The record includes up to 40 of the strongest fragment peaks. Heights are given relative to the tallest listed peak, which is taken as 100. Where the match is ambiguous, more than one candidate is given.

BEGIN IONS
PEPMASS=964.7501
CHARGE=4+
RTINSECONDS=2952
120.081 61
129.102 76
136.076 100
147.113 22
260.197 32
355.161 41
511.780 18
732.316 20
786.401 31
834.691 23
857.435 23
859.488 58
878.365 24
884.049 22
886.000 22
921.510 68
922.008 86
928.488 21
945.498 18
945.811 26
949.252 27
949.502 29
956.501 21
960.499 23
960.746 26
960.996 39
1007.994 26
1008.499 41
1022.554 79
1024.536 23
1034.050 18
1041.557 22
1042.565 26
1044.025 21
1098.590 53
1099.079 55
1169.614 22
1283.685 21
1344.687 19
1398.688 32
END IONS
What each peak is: immonium F = 120.081 | y(1)-H2O = 129.102 | immonium Y = 136.076 | y(1) = 147.113 | y(2) = 260.197 | PQE internal = 355.161 | y(9)(2+) = 511.780 | PQEYVD internal = 732.316 | b(8) = 786.401 | b(9) = 857.435 | y(8) = 859.488 | b(17)(2+) = 886.000 | b(18)(2+) = 921.510 | b(18)(2+) M+1 = 922.008 | b(10) = 928.488 | b(26)(3+) = 945.498 | precursor-NH3(4+) = 960.499 | precursor-NH3(4+) M+1 = 960.746 | precursor-NH3(4+) M+2 = 960.996 | y(17)(2+) = 1007.994 | y(17)(2+) M+1 = 1008.499 | y(9) = 1022.554 | b(11)-NH3 = 1024.536 | b(20)(2+) = 1034.050 | b(11) = 1041.557 | b(11) M+1 = 1042.565 | b(21)(2+) = 1098.590 | y(10) = 1169.614 | y(11) = 1283.685 | y(12) = 1398.688
ID: AATDEAKVAALM[+15.9949]EVLKLAPQEYVDNFYGDVKAEIK 0.90
Chemical formula: C173H275N41O56S
Calculated mass: 3854.9652 Da
Mass error: +1.6 ppm
Share of listed intensity explained: 81%
Bond coverage: 15 of 34
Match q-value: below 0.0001
Protein: Thioredoxin domain (Amuc_0147, B2ULU7)
Residues: 157-191
Neutral mass: 3854.971 Da
Residues the ladder does not order: A1-V8, M12-L17, P19-Q20, Y22-V23, G28-E33

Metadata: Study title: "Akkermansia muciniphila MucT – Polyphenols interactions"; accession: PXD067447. The sample material stems from Akkermansia muciniphila ATCC BAA-835. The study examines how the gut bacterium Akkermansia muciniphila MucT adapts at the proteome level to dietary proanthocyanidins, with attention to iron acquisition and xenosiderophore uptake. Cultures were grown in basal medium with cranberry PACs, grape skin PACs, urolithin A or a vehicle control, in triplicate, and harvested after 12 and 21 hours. Cleavage enzyme: trypsin. Fragmentation was carried out by HCD, with Orbitrap Exploris 480 as the instrument.